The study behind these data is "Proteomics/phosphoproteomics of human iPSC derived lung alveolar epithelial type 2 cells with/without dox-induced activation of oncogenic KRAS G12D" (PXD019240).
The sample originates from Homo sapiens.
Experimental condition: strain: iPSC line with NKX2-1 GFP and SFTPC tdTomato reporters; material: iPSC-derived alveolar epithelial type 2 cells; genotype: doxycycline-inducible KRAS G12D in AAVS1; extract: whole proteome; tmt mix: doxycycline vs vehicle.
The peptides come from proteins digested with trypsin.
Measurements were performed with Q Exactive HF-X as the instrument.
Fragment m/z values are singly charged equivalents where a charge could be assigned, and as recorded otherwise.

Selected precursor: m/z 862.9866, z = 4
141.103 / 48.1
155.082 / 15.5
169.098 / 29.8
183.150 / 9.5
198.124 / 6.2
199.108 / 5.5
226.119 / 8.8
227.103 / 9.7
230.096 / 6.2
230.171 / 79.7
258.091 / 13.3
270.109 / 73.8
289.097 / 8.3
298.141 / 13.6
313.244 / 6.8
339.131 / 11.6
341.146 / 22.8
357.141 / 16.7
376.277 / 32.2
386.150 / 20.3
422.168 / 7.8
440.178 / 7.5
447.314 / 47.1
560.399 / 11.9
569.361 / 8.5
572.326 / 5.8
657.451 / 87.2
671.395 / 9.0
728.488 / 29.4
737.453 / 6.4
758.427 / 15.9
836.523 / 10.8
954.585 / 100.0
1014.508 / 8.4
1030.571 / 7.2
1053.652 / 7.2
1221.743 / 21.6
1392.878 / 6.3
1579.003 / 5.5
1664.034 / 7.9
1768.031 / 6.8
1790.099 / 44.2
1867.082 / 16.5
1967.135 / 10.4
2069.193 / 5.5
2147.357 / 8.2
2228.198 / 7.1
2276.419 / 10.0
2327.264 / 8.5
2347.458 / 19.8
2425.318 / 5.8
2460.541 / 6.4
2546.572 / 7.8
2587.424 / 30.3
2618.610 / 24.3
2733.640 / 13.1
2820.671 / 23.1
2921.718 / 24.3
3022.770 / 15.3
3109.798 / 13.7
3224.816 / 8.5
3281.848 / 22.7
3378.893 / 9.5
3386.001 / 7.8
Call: APGDSTTSDASLAQK(tmt)PNK(tmt)PAVPEAPIAK(tmt)
Match confidence: 99%
Molecular formula: C143[13C]12H257N36[15N]3O48 | Precursor mass error: -0.3 ppm | Explained intensity: 64% | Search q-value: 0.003 | Source protein: Retinoic acid-induced protein 1 (RAI1, Q7Z5J4) | Location: 961-988 | Taxon: Homo sapiens | Order not fixed by the main ion series: A1-P2, S5-A10, S11-Q14, P16-N17, P19-A20, P22-E23
Assigned peaks:
376.28	y1 +K(tmt)
447.31	y2 +A
560.40	y3 +I
657.45	y4 +P
728.49	y5 +A
954.59	y7 +PE
1053.65	y8 +V
1221.74	y10 +PA
1579.00	y11 +K(tmt)
1790.10	y13 +PN
2147.36	y14 +K(tmt)
2546.57	y18
169.10	b2 +AP
226.12	b3 +G
341.15	b4 +D
2228.20	b18
141.10	a2
198.12	a3
155.08	internal PG
199.11	internal PE-CO
227.10	internal PE
270.11	internal PGD
298.14	internal PEA
357.14	internal PGDS
569.36	internal K(tmt)PN
737.45	internal PNK(tmt)PA
836.52	internal PNK(tmt)PAV
230.17	intact tag